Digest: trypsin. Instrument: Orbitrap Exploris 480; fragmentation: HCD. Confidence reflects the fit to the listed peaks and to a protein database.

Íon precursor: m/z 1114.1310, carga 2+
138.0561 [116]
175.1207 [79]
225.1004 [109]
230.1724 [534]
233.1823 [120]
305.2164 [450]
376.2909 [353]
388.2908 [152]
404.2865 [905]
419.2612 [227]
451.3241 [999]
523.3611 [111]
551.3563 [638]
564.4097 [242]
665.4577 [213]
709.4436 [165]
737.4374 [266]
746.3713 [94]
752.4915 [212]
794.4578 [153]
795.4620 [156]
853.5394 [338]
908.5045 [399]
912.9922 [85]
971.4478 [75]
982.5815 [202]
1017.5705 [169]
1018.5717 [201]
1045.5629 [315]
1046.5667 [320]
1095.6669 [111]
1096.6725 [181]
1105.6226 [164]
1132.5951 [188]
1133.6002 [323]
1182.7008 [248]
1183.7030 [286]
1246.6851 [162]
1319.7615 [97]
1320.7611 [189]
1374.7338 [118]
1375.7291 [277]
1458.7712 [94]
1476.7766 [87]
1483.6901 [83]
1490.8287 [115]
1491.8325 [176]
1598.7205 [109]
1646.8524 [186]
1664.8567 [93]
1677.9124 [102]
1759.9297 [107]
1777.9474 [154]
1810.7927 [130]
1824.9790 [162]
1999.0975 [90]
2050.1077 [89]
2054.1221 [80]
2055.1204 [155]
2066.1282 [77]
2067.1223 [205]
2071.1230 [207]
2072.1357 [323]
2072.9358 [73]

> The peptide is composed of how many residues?
14 residues long.

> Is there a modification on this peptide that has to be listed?
Yes. To report: a TMTpro tag on the N-terminus and a TMTpro tag on K14.

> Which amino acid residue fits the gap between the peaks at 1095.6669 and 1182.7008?
The distance between the peaks is 87.0339, which fits the residue mass of serine (S), 87.0320.

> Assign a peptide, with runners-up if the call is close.
1. [TMTpro]-VFWGNHSLETSTIK[TMTpro] - 99%

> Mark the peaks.
451.3241 = y1, 404.2865 = b1, 551.3563 = b2, 305.2164 = cleaved tag, 908.5045 = b5, 376.2909 = a1, 853.5394 = y5, 1046.5667 = b6 13C, 1045.5629 = b6, 1183.7030 = y8 13C, 737.4374 = b3, 1182.7008 = y8, 564.4097 = y2, 665.4577 = y3, 752.4915 = y4, 982.5815 = y6, 1018.5717 = a6 13C, 1132.5951 = b7, 1491.8325 = y11 13C, 1017.5705 = a6, 709.4436 = a3, 1105.6226 = p-NH3²⁺, 795.4620 = b4 13C, 794.4578 = b4, 1374.7338 = b9, 1490.8287 = y11, 1095.6669 = y7, 523.3611 = a2, 225.1004 = internal HS, 1319.7615 = y9

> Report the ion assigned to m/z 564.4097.
m/z 564.4097 is due to y2, that is, the last 2 residues (IK), charge 1+.

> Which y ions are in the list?
y1, y2, y3, y4, y5, y6, y7, y8, y9 and y11.

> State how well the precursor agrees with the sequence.
The error is +8.1 ppm relative to the theoretical m/z of 1114.1220.